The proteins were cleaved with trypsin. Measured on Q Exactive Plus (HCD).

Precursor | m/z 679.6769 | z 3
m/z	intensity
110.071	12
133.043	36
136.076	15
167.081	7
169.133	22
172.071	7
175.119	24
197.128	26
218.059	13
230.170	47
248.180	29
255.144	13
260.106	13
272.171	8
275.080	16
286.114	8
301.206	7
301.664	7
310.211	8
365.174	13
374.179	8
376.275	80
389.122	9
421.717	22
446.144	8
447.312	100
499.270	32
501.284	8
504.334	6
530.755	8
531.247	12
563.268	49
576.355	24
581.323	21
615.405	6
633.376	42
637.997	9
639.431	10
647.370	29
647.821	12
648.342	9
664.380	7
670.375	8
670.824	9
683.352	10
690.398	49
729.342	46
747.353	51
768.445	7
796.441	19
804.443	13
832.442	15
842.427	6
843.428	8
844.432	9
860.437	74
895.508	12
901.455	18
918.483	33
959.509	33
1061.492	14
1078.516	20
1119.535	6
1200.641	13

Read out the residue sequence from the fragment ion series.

The precursor m/z of 679.6769 at charge 3+ translates to a neutral mass of 2036.009 Da.

From a start of water plus a proton (19.018), the y ions read from the C-terminal end:
y1 376.275: +357.257 = K(+229.16)
y2 447.312: +71.037 = A
y3 576.355: +129.043 = E
y4 633.376: +57.021 = G
y5 690.398: +57.022 = G
y6 804.443: +114.045 = N
y ion 918.483: +114.040 = possibly N, or G + G
y ion 1078.516: +160.033 = C(+57.02)
Between the last y ion and the whole peptide (MH+): 958.50 = a gap (residues unknown)

b series | from N-terminus | start H+ (1.007):
b ion 563.268: +562.261 = a gap (could be M(+15.99) + W, after taking off the terminal +229.16, in either order)
b ion 747.353: +184.085 = a gap (could be P + S, in either order)
b ion 860.437: +113.084 = L/I
b ion 959.509: +99.072 = V
b ion 1119.535: +160.026 = C(+57.02)

Combined: [562.261][184.085]LVC[Carbamidomethyl][114.040]NGGEAK[TMT6plex]. These steps give only the mass of each gap. Mass does not tell L from I, so L stands for either.

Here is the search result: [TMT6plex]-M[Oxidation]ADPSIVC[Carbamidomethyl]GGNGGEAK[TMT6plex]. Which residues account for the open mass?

562.261: [TMT6plex]-M[Oxidation]AD, 562.262 by calculation
184.085: PS, 184.085 by calculation
114.040: GG, 114.043 by calculation
The peptide's calculated mass is 2036.007 Da.

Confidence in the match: 0.99
Annotation:
376.28	y1
447.31	y2
576.36	y3
633.38	y4
690.40	y5
804.44	y6
918.48	y8
1078.52	y9
563.27	b3
747.35	b5
860.44	b6
959.51	b7
1119.54	b8
844.43	y7-NH3
901.46	y8-NH3
1061.49	y9-NH3
530.76	y9-H2O²⁺
531.25	y9-NH3²⁺
499.27	b3-CH4SO
683.35	b5-CH4SO
729.34	b5-H2O
796.44	b6-CH4SO
842.43	b6-H2O
895.51	b7-CH4SO
832.44	a6
172.07	internal GN
218.06	internal C[Carbamidomethyl]G
260.11	internal VC[Carbamidomethyl]
275.08	internal C[Carbamidomethyl]GG
286.11	internal GGNG
389.12	internal C[Carbamidomethyl]GGN
133.04	immonium C(cam)
230.17	whole tag